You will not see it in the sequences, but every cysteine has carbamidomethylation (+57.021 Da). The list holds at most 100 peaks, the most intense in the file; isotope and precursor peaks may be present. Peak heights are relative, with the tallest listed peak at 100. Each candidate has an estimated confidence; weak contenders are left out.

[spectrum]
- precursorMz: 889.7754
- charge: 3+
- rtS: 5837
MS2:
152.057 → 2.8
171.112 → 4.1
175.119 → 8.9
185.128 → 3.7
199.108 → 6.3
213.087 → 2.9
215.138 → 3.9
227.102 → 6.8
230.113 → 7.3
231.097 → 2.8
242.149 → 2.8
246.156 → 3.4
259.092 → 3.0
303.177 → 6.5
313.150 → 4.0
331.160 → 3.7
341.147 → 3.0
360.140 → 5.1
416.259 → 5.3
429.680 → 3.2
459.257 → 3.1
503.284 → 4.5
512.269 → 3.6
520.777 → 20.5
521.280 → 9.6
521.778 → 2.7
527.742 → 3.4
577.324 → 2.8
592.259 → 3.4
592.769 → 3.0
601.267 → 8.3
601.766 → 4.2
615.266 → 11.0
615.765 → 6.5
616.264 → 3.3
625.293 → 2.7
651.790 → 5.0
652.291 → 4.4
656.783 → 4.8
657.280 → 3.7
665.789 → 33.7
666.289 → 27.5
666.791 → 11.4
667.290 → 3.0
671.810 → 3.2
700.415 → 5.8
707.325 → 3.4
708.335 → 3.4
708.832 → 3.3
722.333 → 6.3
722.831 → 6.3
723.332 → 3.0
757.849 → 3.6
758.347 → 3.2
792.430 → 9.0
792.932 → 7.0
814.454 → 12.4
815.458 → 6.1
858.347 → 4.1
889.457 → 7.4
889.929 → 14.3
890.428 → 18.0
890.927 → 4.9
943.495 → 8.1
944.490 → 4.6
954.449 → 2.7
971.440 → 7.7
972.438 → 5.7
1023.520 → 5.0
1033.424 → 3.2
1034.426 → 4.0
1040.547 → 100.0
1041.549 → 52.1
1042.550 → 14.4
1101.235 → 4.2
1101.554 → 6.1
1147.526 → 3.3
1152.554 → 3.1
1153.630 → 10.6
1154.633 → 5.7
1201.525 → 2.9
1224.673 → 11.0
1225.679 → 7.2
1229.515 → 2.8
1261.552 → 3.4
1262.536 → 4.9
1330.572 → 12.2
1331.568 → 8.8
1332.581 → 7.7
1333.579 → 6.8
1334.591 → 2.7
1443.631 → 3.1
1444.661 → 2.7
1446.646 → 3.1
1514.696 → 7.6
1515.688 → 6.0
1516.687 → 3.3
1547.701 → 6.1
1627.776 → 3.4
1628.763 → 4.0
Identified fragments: 175.119 y1, 246.156 y2, 303.177 y3, 416.259 y4, 700.415 y7, 814.454 y8, 943.495 y9, 1040.547 y10, 520.777 y10++, 1153.630 y11, 577.324 y11++, 1224.673 y12, 199.108 b2, 858.347 b8, 429.680 b8++, 971.440 b9, 1201.525 b11, 601.267 b11++, 1330.572 b12, 665.789 b12++, 722.333 b13++, 1514.696 b14, 757.849 b14++, 1627.776 b15, 1023.520 y10-NH3, 512.269 y10-NH3++, 527.742 b10-H2O++, 592.259 b11-H2O++, 656.783 b12-H2O++, 171.112 a2, 185.128 internal-AL, 213.087 internal-TE-H2O, 215.138 internal-LT, 227.102 internal-PE, 231.097 internal-TE, 242.149 internal-IGA, 259.092 internal-EE, 341.147 internal-PEN, 360.140 internal-TEE, 625.293 internal-PENGQV, 521.280 y10++ iso1, 521.778 y10++ iso2, 601.766 b11++ iso1, 657.280 b12-H2O++ iso1, 666.289 b12++ iso1, 666.791 b12++ iso2, 667.290 b12++ iso3, 722.831 b13++ iso1, 723.332 b13++ iso2, 758.347 b14++ iso1, 815.458 y8 iso1, 944.490 y9 iso1, 972.438 b9 iso1, 1041.549 y10 iso1, 1042.550 y10 iso2, 1154.633 y11 iso1, 1225.679 y12 iso1, 1331.568 b12 iso1, 1332.581 b12 iso2, 1333.579 b12 iso3, 1515.688 b14 iso1, 1516.687 b14 iso2
Top candidate: TPCYGAHALTEEIALPENGQVIGAR (prob. 99%)
Mods: only the fixed ones
Calculated monoisotopic mass: 2666.3122 Da
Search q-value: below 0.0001
Protein match: DUF2254 domain-containing protein (SPO1629, Q5LSY5)
Location: 184-208
Protein's organism: Ruegeria pomeroyi
Residues the ladder does not order: T1-P2, C3-A8, T10-E11, G19-V21

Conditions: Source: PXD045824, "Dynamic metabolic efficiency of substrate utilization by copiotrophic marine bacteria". Species in the dataset: Alteromonas macleodii and Ruegeria pomeroyi DSS-3. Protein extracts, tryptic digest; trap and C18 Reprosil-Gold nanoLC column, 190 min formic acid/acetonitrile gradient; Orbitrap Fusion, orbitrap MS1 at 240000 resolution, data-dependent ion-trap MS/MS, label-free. Sample details: strain: DSS-3; material: cells; medium: glucose + acetate. Protease for the digest: trypsin. Source instrument: Orbitrap Fusion.